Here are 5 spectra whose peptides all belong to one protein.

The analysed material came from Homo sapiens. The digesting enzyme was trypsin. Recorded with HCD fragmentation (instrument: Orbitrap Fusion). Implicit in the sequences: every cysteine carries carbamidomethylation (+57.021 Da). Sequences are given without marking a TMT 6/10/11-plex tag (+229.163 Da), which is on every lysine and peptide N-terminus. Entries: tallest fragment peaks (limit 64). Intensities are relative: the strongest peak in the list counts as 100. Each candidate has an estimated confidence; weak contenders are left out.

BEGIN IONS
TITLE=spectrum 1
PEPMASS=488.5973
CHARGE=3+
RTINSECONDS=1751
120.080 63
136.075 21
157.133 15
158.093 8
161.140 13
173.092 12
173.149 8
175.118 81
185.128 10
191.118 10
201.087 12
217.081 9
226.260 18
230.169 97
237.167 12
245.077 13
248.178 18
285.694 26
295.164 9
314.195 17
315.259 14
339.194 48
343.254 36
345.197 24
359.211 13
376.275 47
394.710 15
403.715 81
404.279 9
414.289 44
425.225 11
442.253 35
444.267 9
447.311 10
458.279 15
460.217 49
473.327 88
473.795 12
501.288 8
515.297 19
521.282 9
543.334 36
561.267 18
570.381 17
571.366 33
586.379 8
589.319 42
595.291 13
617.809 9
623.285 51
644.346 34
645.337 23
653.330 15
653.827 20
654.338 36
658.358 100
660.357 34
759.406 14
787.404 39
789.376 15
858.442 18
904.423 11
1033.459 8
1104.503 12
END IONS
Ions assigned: [(175.12, "y(1)+"), (339.19, "y(5)++"), (403.72, "y(6)++"), (561.27, "y(9)++"), (343.25, "b(1)+"), (414.29, "b(2)+"), (543.33, "b(3)+"), (658.36, "b(4)+"), (787.40, "b(5)+"), (858.44, "b(6)+"), (645.34, "b(9)++"), (158.09, "y(1)-NH3+"), (314.20, "y(2)-NH3+"), (442.25, "y(3)-NH3+"), (589.32, "y(4)-NH3+"), (295.16, "y(4)-NH3++"), (660.36, "y(5)-NH3+"), (394.71, "y(6)-H2O++"), (904.42, "y(7)-NH3+"), (1033.46, "y(8)-NH3+"), (1104.50, "y(9)-NH3+"), (315.26, "a(1)+"), (759.41, "a(5)+"), (173.09, "int AE-CO"), (201.09, "int AE"), (217.08, "int ED-CO"), (245.08, "int ED"), (120.08, "imm(F)"), (230.17, "whole tag")]
Candidates, best first:
  LAEDEAFQRR - high, 99%

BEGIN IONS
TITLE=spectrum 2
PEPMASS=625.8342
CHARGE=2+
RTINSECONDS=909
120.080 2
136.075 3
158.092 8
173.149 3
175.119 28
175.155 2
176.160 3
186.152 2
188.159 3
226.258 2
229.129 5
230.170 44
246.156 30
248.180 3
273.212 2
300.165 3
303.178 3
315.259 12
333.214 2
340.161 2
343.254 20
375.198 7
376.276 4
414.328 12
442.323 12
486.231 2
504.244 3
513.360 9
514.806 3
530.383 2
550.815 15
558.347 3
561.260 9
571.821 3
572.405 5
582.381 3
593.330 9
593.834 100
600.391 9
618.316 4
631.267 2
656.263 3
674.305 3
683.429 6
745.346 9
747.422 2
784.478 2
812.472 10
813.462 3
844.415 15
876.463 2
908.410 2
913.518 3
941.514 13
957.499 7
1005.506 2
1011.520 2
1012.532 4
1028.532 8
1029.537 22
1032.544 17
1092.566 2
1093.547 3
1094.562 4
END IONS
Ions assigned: [(175.12, "y(1)+"), (246.16, "y(2)+"), (375.20, "y(3)+"), (504.24, "y(4)+"), (908.41, "y(8)+"), (343.25, "b(1)+"), (442.32, "b(2)+"), (513.36, "b(3)+"), (600.39, "b(4)+"), (747.42, "b(5)+"), (876.46, "b(6)+"), (1005.51, "b(7)+"), (158.09, "y(1)-NH3+"), (229.13, "y(2)-NH3+"), (486.23, "y(4)-H2O+"), (674.31, "y(6)-CH4SO+"), (745.35, "y(7)-CH4SO+"), (844.42, "y(8)-CH4SO+"), (582.38, "b(4)-H2O+"), (683.43, "b(5)-CH4SO+"), (812.47, "b(6)-CH4SO+"), (941.51, "b(7)-CH4SO+"), (315.26, "a(1)+"), (414.33, "a(2)+"), (593.83, "precursor-CH4SO++"), (230.17, "whole tag")]
Candidates, best first:
  LVASM(+15.99)EEAR - high, 99%

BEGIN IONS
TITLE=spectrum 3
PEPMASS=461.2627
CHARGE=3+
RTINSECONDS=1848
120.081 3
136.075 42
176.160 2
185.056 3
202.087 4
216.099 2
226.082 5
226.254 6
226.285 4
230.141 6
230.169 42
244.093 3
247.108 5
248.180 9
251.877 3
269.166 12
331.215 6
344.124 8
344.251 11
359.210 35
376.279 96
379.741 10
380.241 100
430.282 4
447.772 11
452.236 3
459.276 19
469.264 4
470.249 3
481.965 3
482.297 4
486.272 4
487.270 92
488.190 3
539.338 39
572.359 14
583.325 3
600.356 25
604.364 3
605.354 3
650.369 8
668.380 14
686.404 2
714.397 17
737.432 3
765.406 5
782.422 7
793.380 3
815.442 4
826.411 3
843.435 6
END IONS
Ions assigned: [(376.28, "y(1)+"), (539.34, "y(2)+"), (668.38, "y(3)+"), (782.42, "y(4)+"), (359.21, "b(1)+"), (487.27, "b(2)+"), (600.36, "b(3)+"), (714.40, "b(4)+"), (843.44, "b(5)+"), (650.37, "y(3)-H2O+"), (469.26, "b(2)-H2O+"), (470.25, "b(2)-NH3+"), (583.33, "b(3)-NH3+"), (826.41, "b(5)-NH3+"), (331.22, "a(1)+"), (459.28, "a(2)+"), (572.36, "a(3)+"), (686.40, "a(4)+"), (815.44, "a(5)+"), (216.10, "int NE-CO"), (226.08, "int NE-H2O"), (244.09, "int NE"), (136.08, "imm(Y)"), (230.17, "whole tag")]
Candidates, best first:
  EQLNEYK - high, 99%

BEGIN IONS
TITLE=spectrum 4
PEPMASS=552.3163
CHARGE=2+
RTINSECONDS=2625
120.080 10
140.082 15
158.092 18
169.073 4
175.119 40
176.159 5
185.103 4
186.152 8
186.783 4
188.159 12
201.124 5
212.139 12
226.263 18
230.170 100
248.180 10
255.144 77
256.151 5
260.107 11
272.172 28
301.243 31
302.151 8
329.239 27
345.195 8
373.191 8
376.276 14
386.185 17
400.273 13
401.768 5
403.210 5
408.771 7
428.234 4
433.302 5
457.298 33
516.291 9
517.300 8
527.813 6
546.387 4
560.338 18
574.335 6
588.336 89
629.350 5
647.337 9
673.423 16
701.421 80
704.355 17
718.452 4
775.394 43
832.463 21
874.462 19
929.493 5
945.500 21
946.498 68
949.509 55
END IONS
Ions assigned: [(175.12, "y(1)+"), (272.17, "y(2)+"), (403.21, "y(3)+"), (516.29, "y(4)+"), (647.34, "y(5)+"), (704.36, "y(6)+"), (775.39, "y(7)+"), (329.24, "b(1)+"), (400.27, "b(2)+"), (457.30, "b(3)+"), (588.34, "b(4)+"), (701.42, "b(5)+"), (832.46, "b(6)+"), (158.09, "y(1)-NH3+"), (255.14, "y(2)-NH3+"), (386.19, "y(3)-NH3+"), (301.24, "a(1)+"), (560.34, "a(4)+"), (673.42, "a(5)+"), (260.11, "int AGM"), (302.15, "int GML"), (373.19, "int AGML"), (230.17, "whole tag")]
Candidates, best first:
  VAGMLMPR - high, 99%

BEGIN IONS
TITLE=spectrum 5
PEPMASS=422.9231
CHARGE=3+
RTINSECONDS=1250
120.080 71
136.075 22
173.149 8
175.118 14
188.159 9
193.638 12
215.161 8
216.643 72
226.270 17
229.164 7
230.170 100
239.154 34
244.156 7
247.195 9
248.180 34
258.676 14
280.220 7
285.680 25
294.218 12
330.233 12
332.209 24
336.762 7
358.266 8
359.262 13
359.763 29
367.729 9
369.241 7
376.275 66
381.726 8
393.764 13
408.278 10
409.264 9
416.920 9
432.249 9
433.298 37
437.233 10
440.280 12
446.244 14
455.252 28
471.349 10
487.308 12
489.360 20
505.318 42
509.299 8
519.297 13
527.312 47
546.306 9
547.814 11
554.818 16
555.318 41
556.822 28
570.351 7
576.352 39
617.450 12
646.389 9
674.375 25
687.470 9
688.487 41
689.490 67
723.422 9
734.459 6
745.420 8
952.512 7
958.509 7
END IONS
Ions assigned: [(376.28, "y(1)+"), (505.32, "y(2)+"), (576.35, "y(3)+"), (723.42, "y(4)+"), (193.64, "b(1)++"), (381.73, "b(5)++"), (446.24, "b(6)++"), (358.27, "y(1)-H2O+"), (487.31, "y(2)-H2O+"), (244.16, "y(2)-H2O++"), (440.28, "b(2)-NH3+"), (527.31, "b(3)-NH3+"), (674.38, "b(4)-NH3+"), (745.42, "b(5)-NH3+"), (416.92, "precursor-H2O+++"), (120.08, "imm(F)"), (230.17, "whole tag")]
Candidates, best first:
  RASFAEK - high, 99%

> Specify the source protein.
Plectin (PLEC, Q15149).